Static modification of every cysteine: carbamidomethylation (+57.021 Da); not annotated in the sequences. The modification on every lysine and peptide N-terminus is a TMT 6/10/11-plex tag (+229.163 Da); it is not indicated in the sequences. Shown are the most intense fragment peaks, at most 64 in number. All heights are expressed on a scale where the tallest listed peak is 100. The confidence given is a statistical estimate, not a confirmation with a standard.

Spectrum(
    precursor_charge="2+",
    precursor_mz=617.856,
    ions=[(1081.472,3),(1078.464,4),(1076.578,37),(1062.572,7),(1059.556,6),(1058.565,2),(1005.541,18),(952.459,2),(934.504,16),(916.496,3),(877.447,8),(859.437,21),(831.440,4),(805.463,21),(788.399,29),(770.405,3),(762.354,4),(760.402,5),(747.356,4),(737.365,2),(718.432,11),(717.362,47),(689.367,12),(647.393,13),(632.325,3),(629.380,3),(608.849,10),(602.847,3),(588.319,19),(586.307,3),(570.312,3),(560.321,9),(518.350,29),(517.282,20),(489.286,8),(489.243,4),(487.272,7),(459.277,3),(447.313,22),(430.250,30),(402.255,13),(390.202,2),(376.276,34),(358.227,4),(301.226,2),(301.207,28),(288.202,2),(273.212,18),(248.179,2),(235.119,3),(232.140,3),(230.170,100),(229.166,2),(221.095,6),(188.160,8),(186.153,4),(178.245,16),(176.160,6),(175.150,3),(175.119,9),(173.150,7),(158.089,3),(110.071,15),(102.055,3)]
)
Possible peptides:
1) AESAEAAK [confident]
Modified residues: only the fixed ones
Monoisotopic mass: 1233.6971 Da
Matched intensity: 71%
Backbone bonds with an ion: 7 of 7
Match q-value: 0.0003
From protein: Guanylate-binding protein 2 (GBP2, P32456)
Location: 494-501
Protein's organism: Homo sapiens
Precursor neutral mass: 1233.697 Da
Residues whose order the peaks leave open: none
Peak annotations: 230.170 = tag ion | 717.362 = b5+ | 376.276 = y1+ | 430.250 = b2+ | 788.399 = b6+ | 518.350 = y3+ | 301.207 = b1+ | 447.313 = y2+ | 805.463 = y6+ | 859.437 = b7+ | 517.282 = b3+ | 588.319 = b4+ | 273.212 = a1+ | 934.504 = y7+ | 402.255 = a2+ | 647.393 = y4+ | 689.367 = a5+ | 718.432 = y5+ | 608.849 = prec-H2O++ | 560.321 = a4+ | 489.286 = a3+ | 760.402 = a6+ | 831.440 = a7+ | 102.055 = immonium E | 916.496 = y7-H2O+ | 570.312 = b4-H2O+ | 629.380 = y4-H2O+

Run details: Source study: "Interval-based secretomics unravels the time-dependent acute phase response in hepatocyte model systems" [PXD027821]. Source species: Homo sapiens. Sample details: material: secretome (cell culture supernatant). Enzyme used for proteolysis: trypsin. The peptides were measured on Q Exactive.